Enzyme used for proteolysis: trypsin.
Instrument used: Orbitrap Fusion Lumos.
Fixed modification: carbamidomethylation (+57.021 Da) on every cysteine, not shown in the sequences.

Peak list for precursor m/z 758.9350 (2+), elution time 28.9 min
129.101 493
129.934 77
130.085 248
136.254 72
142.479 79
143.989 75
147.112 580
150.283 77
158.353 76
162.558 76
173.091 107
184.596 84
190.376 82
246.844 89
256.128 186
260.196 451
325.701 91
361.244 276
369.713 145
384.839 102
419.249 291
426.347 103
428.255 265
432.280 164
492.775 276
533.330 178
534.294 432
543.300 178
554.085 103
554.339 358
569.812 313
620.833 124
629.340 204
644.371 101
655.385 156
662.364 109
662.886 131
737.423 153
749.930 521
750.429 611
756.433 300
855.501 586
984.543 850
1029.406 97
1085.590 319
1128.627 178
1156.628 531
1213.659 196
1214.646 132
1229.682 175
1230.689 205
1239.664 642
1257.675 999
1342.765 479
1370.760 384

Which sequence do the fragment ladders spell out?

For the precursor at m/z 758.9350 in charge state 2+, the neutral mass is 1515.855 Da.

y series | from C-terminus | start H2O + H+ (19.018):
y1 147.112: +128.094 = K
y2 260.196: +113.084 = L/I
y3 361.244: +101.048 = T
y4 432.280: +71.036 = A
y5 533.330: +101.050 = T
y6 662.364: +129.034 = E
From the last y ion up to MH+: 854.50 = residues left unassigned

b ions, from the N-terminus, starting at a proton (1.007):
b 554.339: +553.332 = residues left unassigned
b 655.385: +101.046 = T
b 756.433: +101.048 = T
b 855.501: +99.068 = V
b 984.543: +129.042 = E
b 1085.590: +101.047 = T
b 1156.628: +71.038 = A
b 1257.675: +101.047 = T
b 1370.760: +113.085 = L/I
What is left from the last b ion to MH+ less water: 128.09 = K

Combined: [gap 553.332]TTVETATLK. These steps give only the mass of each gap. Any L could be I.

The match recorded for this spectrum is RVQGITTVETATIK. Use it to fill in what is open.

The gap of 553.332 is RVQGI, calculated 553.334.
Whole peptide: calculated 1515.862 Da, measured 1515.855.

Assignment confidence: very strong, 99%
Annotated peaks: 147.112 (y1), 260.196 (y2), 361.244 (y3), 432.280 (y4), 533.330 (y5), 662.364 (y6), 554.339 (b5), 655.385 (b6), 756.433 (b7), 855.501 (b8), 428.255 (b8^2), 984.543 (b9), 492.775 (b9^2), 1085.590 (b10), 543.300 (b10^2), 1156.628 (b11), 1257.675 (b12), 629.340 (b12^2), 1370.760 (b13), 129.101 (y1-H2O), 130.085 (y1-NH3), 369.713 (b7-H2O^2), 419.249 (b8-H2O^2), 534.294 (b10-H2O^2), 569.812 (b11-H2O^2), 1239.664 (b12-H2O), 620.833 (b12-NH3^2), 1128.627 (a11), 1229.682 (a12), 1342.765 (a13), 749.930 (p-H2O^2), 750.429 (p-NH3^2), 173.091 (TA internal), 1230.689 (a12+i)